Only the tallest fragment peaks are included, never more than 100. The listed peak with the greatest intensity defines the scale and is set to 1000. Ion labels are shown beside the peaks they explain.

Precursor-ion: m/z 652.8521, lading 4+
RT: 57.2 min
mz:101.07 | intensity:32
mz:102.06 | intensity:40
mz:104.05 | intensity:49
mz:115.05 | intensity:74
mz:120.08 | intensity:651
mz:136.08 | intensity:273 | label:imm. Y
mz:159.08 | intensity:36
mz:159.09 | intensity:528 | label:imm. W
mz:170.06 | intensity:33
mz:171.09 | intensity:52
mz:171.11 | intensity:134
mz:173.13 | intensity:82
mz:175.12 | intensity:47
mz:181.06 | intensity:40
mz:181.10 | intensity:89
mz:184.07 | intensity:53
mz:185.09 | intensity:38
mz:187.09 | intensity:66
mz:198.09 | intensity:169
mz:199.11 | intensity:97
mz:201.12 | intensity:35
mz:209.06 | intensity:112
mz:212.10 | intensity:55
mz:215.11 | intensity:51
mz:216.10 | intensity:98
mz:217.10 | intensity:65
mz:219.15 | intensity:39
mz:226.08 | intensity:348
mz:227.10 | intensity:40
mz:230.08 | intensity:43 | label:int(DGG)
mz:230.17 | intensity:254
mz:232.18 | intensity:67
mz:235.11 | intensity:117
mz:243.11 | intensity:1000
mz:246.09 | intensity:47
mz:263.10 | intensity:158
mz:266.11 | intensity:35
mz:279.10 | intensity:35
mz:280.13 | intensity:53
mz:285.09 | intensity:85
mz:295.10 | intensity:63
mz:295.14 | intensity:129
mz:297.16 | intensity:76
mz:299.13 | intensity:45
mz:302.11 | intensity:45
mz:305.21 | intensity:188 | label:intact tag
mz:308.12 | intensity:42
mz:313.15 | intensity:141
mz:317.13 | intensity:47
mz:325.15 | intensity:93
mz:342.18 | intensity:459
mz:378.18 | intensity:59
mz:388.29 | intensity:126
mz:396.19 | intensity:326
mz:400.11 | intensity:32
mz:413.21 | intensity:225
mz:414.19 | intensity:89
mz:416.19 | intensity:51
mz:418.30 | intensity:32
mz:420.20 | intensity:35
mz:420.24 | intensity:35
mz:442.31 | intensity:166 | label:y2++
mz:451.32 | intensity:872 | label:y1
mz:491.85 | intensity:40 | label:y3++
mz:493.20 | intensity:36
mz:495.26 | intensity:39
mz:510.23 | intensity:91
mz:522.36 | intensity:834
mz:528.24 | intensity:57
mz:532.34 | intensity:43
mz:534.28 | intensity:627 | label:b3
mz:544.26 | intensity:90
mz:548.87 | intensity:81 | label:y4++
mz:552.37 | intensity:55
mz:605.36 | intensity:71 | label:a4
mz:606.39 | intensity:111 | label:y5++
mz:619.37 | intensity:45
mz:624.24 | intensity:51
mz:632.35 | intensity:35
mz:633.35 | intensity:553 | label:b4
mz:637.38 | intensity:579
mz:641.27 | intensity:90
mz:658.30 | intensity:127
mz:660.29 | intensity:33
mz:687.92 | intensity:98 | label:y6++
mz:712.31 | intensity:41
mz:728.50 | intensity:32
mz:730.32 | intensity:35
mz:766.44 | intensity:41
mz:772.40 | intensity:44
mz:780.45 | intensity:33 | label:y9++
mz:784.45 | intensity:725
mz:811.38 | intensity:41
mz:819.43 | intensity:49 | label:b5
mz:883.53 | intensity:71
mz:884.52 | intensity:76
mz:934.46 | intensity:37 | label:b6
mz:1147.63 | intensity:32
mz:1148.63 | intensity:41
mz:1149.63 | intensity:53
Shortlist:
- [+304.2071]-GGDVWDDGGAYDNVK[+304.2071]K[+304.2071] [99%]
Mods: a TMTpro tag on the N-terminus, a TMTpro tag on K15 and a TMTpro tag on K16 | Chemical formula: C97[13C]21H181N23[15N]6O36 | Mass error: +1.6 ppm | Cleavages seen: 11 of 15 | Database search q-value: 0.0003 | Neutral mass: 2607.379 Da

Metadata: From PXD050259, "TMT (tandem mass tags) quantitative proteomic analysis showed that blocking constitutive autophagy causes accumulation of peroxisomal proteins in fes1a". The specimen is from Arabidopsis thaliana. Conditions of this sample: material: seedlings; medium: MS solid medium. Digestion enzyme: trypsin. MS/MS on Q Exactive HF, fragmentation by HCD.